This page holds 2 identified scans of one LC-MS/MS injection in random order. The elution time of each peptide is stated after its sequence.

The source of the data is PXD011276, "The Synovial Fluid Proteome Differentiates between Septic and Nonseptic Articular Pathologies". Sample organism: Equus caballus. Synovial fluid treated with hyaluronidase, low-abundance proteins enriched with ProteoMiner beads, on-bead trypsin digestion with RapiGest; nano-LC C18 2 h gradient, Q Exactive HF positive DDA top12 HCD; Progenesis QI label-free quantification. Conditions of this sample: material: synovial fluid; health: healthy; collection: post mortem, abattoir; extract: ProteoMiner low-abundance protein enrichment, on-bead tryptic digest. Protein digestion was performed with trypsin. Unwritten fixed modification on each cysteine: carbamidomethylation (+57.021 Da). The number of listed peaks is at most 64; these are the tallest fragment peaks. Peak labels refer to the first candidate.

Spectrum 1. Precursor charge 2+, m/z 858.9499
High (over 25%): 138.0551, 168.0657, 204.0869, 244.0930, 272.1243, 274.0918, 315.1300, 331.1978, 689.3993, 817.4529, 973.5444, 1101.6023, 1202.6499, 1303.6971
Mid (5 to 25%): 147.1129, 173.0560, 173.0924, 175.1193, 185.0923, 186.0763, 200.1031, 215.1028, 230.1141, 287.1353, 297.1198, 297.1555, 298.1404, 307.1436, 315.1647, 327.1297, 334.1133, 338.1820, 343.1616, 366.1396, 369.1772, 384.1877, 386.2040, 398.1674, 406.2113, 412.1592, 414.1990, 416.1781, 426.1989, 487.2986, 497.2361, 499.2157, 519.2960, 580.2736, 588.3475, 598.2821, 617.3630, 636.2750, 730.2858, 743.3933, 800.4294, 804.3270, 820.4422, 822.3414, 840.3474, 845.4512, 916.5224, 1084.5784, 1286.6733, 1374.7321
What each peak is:
ion	m/z
y1 +K	147.1129
y3 +PS	331.1978
y4 +R	487.2986
y5 +T	588.3475
y6 +T	689.3993
y7 +Q	817.4529
y8 +V	916.5224
y9 +G	973.5444
y10 +Q	1101.6023
y11 +T	1202.6499
y12 +T	1303.6971
y13 +A	1374.7321
b2 +VN[Deamidated]	215.1028
b3 +G	272.1243
b4 +A	343.1616
b5 +A	414.1990
y7-NH3	800.4294
y10-NH3	1084.5784
y12-NH3	1286.6733
y15-NH3 2+	743.3933
b6-H2O	497.2361
b7-H2O	598.2821
a4	315.1647
a5	386.2040
internal N[Deamidated]G	173.0560
internal AT	173.0924
internal PS	185.0923
internal GAA	200.1031
internal TQ	230.1141
internal N[Deamidated]GA	244.0930
internal TQG	287.1353
internal N[Deamidated]GAA	315.1300
Peptide call: VN[Deamidated]GAATTQGVQTTRPSK
Probability: 0.98
RT: 18.1 min

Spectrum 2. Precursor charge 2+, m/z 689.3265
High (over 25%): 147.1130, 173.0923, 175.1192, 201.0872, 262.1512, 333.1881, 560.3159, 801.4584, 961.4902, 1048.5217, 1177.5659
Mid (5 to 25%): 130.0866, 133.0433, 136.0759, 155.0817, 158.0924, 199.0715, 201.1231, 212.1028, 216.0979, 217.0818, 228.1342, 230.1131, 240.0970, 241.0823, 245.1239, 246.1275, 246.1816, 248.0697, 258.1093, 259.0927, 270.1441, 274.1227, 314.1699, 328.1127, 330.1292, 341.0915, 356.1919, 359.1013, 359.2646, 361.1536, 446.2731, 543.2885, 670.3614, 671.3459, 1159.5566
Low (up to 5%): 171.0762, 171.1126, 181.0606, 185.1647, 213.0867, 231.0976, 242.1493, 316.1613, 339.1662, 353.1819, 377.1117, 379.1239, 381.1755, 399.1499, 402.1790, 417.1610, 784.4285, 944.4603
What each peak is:
ion	m/z
y1 +R	175.1192
y2 +S	262.1512
y3 +A	333.1881
y4 +L	446.2731
y5 +N	560.3159
y7 +LQ	801.4584
y8 +C	961.4902
y9 +S	1048.5217
y10 +E	1177.5659
b2 +AE	201.0872
b3 +E	330.1292
b4 +S	417.1610
y1-NH3	158.0924
y2-NH3	245.1239
y3-NH3	316.1613
y5-NH3	543.2885
y6-H2O	670.3614
y6-NH3	671.3459
y7-NH3	784.4285
y8-NH3	944.4603
y10-H2O	1159.5566
b4-H2O	399.1499
a2	173.0923
internal ES-H2O	199.0715
internal ES	217.0818
internal NL	228.1342
internal EE-CO	231.0976
internal EE-H2O	241.0823
internal LQ	242.1493
internal CL-CO	246.1275
internal SC	248.0697
internal EE	259.0927
internal CL	274.1227
internal LQN	356.1919
internal ESC-H2O	359.1013
internal SCL	361.1536
internal ESC	377.1117
internal CLQ	402.1790
Imm-C(cam)	133.0433
Peptide call: AEESCLQNLASR
Probability: 0.99
RT: 31.5 min